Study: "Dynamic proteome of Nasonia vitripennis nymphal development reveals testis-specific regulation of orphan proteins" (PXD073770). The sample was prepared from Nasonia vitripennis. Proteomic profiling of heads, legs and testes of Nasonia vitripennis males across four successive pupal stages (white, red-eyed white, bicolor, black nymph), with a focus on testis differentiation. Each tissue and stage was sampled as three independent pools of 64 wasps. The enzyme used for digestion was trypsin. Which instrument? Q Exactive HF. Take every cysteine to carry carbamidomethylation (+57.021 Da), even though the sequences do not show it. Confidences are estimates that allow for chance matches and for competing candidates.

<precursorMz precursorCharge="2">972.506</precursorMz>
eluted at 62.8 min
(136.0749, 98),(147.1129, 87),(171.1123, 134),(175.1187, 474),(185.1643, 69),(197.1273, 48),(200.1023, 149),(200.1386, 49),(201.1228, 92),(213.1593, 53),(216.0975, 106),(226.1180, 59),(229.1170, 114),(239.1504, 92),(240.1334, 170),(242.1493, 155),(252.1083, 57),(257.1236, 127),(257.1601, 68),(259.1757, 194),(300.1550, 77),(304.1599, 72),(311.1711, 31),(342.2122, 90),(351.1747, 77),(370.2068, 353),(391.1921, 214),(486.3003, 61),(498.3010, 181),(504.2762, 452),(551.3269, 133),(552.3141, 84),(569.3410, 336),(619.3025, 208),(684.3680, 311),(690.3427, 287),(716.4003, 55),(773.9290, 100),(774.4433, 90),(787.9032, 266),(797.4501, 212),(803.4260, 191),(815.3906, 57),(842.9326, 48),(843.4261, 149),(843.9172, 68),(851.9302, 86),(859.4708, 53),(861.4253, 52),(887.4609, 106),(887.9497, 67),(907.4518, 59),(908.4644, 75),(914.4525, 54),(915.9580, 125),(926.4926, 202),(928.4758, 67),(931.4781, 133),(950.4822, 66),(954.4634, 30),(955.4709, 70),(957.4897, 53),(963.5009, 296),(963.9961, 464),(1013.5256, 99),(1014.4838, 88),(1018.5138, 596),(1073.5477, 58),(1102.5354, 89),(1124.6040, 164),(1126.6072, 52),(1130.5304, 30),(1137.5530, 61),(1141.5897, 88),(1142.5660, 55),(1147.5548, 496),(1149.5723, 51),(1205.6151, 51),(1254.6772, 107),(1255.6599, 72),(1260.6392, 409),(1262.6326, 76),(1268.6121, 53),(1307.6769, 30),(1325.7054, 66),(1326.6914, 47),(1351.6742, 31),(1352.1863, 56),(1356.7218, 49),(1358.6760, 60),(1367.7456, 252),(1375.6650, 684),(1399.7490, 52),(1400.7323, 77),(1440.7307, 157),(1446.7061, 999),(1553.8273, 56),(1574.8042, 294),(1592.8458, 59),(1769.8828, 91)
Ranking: {"LGAQKADLESQLADITDR": "99%"}
Chemical formula: C81H138N24O31
Matched intensity: 75%
Neutral mass: 1942.997 Da
Peak annotations: 175.1187 (y1), 391.1921 (y3), 504.2762 (y4), 619.3025 (y5), 690.3427 (y6), 803.4260 (y7), 931.4781 (y8), 1018.5138 (y9), 1147.5548 (y10), 1260.6392 (y11), 1375.6650 (y12), 1446.7061 (y13), 1574.8042 (y14), 787.9032 (y14 2+), 851.9302 (y15 2+), 887.4609 (y16 2+), 915.9580 (y17 2+), 171.1123 (b2), 242.1493 (b3), 370.2068 (b4), 498.3010 (b5), 569.3410 (b6), 684.3680 (b7), 797.4501 (b8), 926.4926 (b9), 1013.5256 (b10), 1141.5897 (b11), 1254.6772 (b12), 1325.7054 (b13), 1440.7307 (b14), 1553.8273 (b15), 1769.8828 (b17), 914.4525 (y8-NH3), 1130.5304 (y10-NH3), 842.9326 (y15-H2O 2+), 843.4261 (y15-NH3 2+), 907.4518 (y17-NH3 2+), 551.3269 (b6-H2O), 552.3141 (b6-NH3), 342.2122 (a4), 963.5009 (precursor-H2O 2+), 963.9961 (precursor-NH3 2+), 200.1023 (AQ internal), 200.1386 (KA internal), 201.1228 (DL-CO internal), 216.0975 (SQ internal), 229.1170 (DL internal), 257.1236 (GAQ internal), 257.1601 (QK internal), 300.1550 (ADL internal)